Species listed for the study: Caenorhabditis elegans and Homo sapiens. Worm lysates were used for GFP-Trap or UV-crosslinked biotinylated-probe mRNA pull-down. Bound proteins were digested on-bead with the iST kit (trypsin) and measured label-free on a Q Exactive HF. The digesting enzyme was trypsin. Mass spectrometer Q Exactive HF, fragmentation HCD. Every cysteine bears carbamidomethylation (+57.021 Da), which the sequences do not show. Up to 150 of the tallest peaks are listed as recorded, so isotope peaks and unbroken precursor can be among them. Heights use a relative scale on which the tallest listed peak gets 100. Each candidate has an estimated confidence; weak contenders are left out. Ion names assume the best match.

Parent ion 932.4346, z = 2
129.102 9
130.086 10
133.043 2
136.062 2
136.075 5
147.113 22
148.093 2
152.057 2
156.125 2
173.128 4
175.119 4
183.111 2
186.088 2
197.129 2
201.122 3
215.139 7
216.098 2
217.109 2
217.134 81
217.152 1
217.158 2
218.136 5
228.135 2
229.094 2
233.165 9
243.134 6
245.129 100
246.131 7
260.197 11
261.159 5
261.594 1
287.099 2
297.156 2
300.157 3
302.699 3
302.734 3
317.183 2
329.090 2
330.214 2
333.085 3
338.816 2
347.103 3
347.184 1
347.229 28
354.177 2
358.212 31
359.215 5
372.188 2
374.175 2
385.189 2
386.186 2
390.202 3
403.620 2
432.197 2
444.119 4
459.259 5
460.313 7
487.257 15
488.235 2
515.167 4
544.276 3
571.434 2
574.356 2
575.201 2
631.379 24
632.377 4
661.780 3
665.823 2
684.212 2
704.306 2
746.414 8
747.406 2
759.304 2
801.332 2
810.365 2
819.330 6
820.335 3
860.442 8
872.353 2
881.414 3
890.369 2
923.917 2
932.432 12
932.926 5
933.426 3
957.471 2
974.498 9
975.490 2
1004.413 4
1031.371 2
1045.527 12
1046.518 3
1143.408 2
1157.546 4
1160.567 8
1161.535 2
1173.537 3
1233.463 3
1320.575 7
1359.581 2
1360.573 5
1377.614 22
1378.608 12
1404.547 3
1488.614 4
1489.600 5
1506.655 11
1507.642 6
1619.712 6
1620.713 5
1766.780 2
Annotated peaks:
ion	m/z
b2	245.129
a2	217.134
b3	358.212
y3	347.229
y6	631.379
y1	147.113
y13	1377.614
b4	487.257
y10	1045.527
y13 13C	1378.608
p 2+	932.432
y2	260.197
y14	1506.655
y1-NH3	130.086
int. FL-CO	233.165
y1-H2O	129.102
y9	974.498
y8	860.442
y11	1160.567
y7	746.414
b2 13C	246.131
y4	460.313
int. LE-CO	215.139
y12	1320.575
y15	1619.712
b7	819.330
int. LE	243.134
y14-NH3	1489.600
a2 13C	218.136
int. FL	261.159
p 2+ 13C	932.926
a4	459.259
y13-NH3	1360.573
b3 13C	359.215
y15 13C	1620.713
y6 13C	632.377
int. IS-CO	173.128
y14-H2O	1488.614
b9	1004.413
int. IS	201.122
b5	544.276
b13	1404.547
int. EGC	347.103
b7 13C	820.335
int. FLE	390.202
int. GCD	333.085
b11	1233.463
p 2+ 13C2	933.426
int. LEG	300.157
b8	890.369
y5	574.356
int. GNIS	372.188
a3	330.214
y9-NH3	957.471
imm. C(cam)	133.043
int. NN	229.094
y16	1766.780
b7-H2O	801.332
y15 2+	810.365
b6	704.306
int. NI	228.135
int. NDG	287.099
p-NH3 2+	923.917
y13-H2O	1359.581
b8-H2O	872.353
int. IS-H2O	183.111
int. EGC-H2O	329.090
int. AN	186.088
Putative peptide: PFLEGCDANNDGNISIK
Confidence in the match: 0.99
Other candidates: none in contention
Theoretical neutral mass: 1862.8469 Da | Precursor error: +4.2 ppm | Protein match: SPARC (ost-1, P34714) | Residues: 231-247 | Taxon: Caenorhabditis elegans | Precursor neutral mass: 1862.855 Da